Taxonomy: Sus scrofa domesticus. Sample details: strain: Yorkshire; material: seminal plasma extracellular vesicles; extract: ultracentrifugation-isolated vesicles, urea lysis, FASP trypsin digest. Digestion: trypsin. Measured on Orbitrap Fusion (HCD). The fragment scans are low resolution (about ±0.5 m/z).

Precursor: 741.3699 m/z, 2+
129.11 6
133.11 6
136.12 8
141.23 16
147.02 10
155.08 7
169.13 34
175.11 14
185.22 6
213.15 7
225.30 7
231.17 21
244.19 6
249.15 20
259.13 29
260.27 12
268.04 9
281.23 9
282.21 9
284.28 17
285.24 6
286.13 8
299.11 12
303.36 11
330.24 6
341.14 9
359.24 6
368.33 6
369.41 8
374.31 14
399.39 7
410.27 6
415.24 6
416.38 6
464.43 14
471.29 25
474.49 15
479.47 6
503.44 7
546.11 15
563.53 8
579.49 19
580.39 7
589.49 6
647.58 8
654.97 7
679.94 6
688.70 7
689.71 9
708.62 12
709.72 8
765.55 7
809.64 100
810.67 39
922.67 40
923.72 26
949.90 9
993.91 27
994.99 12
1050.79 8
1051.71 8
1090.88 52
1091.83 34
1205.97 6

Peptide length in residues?
Number of residues: 12.

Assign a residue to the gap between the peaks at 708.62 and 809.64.
The gap amounts to 101.02; the matching residue is threonine (T) at residue mass 101.05.

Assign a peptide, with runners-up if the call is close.
EFDPAITEYIQR
Reliability: 0.99

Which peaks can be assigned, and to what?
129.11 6 unknown
133.11 6 unknown
136.12 8 imm Y
141.23 16 unknown
147.02 10 unknown
155.08 7 unknown
169.13 34 unknown
175.11 14 y1
185.22 6 unknown
213.15 7 unknown
225.30 7 unknown
231.17 21 unknown
244.19 6 unknown
249.15 20 a2
259.13 29 b2-H2O
260.27 12 unknown
268.04 9 unknown
281.23 9 unknown
282.21 9 unknown
284.28 17 unknown
285.24 6 unknown
286.13 8 unknown
299.11 12 unknown
303.36 11 y2
330.24 6 unknown
341.14 9 unknown
359.24 6 unknown
368.33 6 unknown
369.41 8 unknown
374.31 14 b3-H2O
399.39 7 y3-NH3
410.27 6 unknown
415.24 6 unknown
416.38 6 unknown
464.43 14 unknown
471.29 25 b4-H2O
474.49 15 unknown
479.47 6 unknown
503.44 7 unknown
546.11 15 y9^2
563.53 8 unknown
579.49 19 y4
580.39 7 y4 13C
589.49 6 unknown
647.58 8 unknown
654.97 7 unknown
679.94 6 unknown
688.70 7 unknown
689.71 9 unknown
708.62 12 y5
709.72 8 unknown
765.55 7 unknown
809.64 100 y6
810.67 39 y6 13C
922.67 40 y7
923.72 26 y7 13C
949.90 9 unknown
993.91 27 y8
994.99 12 y8 13C
1050.79 8 unknown
1051.71 8 unknown
1090.88 52 y9
1091.83 34 y9 13C
1205.97 6 y10

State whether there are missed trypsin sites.
No.